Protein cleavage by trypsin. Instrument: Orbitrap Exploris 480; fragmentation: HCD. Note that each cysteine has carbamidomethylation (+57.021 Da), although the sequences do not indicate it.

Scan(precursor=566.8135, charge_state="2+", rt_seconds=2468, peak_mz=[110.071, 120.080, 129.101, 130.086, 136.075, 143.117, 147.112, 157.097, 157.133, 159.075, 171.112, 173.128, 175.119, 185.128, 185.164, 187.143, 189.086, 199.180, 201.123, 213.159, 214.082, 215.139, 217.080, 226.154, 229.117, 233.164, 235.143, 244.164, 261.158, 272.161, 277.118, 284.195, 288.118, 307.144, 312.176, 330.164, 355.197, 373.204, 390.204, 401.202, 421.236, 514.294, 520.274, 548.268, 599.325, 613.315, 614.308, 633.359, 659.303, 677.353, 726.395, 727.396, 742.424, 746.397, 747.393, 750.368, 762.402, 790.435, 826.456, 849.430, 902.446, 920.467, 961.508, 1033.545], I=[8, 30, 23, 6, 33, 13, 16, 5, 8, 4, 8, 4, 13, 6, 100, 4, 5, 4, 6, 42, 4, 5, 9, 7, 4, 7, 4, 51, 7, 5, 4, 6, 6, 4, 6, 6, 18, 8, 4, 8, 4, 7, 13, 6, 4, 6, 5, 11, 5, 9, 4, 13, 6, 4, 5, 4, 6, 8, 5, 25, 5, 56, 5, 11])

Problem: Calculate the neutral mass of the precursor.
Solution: A neutral mass of 1131.612 Da follows from (m/z − 1.00728) × 2.

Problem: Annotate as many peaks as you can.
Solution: y1 at 147.112, y2 at 244.164, y3 at 373.204, y4 at 520.274, y5 at 633.359, y6 at 762.402, y7 at 849.430, y8 at 920.467, y9 at 1033.545, b2 at 213.159, b3 at 284.195, y1-18 at 129.101, y1-17 at 130.086, y2-18 at 226.154, y3-18 at 355.197, a2 at 185.164, internal-LA-28 at 157.133, internal-AS at 159.075, internal-LA at 185.128, internal-SE-28 at 189.086, internal-SE at 217.080, internal-LF-28 at 233.164, internal-LF at 261.158, internal-LAS at 272.161, internal-FE at 277.118, internal-ASE at 288.118, internal-SEL at 330.164, internal-LASE at 401.202, imm. F at 120.080

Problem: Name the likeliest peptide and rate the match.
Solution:
1. VLASELFEPK (almost certain)